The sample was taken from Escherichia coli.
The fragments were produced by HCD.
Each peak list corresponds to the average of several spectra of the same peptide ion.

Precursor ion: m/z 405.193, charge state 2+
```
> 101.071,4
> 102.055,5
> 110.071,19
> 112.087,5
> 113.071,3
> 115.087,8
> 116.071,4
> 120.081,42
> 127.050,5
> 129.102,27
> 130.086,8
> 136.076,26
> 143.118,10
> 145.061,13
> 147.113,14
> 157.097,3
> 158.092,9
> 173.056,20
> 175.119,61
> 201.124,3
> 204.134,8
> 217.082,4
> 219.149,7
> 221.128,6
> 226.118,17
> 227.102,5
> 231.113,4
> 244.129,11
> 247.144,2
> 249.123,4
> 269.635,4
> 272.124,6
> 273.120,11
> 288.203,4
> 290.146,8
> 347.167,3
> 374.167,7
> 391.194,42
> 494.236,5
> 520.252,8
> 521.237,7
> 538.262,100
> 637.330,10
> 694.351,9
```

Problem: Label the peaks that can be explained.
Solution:
  538.26 y4
  175.12 y1
  120.08 F immonium
  391.19 y3
  129.10 internal GV-CO
  173.06 b2
  145.06 a2
  244.13 a3
  273.12 y2-NH3
  637.33 y5
  158.09 y1-NH3
  694.35 y6
  290.15 y2
  520.25 y4-H2O
  521.24 y4-NH3
  374.17 y3-NH3
  219.15 internal VF-CO
  272.12 b3
  221.13 internal FT-CO
  112.09 R-NH3 immonium
  217.08 internal TD
  249.12 internal FT
  231.11 internal FT-H2O
  269.64 y4(2+)
  157.10 internal GV
  247.14 internal VF

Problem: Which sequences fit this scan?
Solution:
1) N(deam)GVFTDR (99%)

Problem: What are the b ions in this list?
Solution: b2 and b3.

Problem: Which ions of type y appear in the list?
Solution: y1, y2, y3, y4, y5 and y6.

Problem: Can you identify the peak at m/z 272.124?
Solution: Assignment for m/z 272.124: b3, i.e. the first 3 residues (NGV), charge 1+.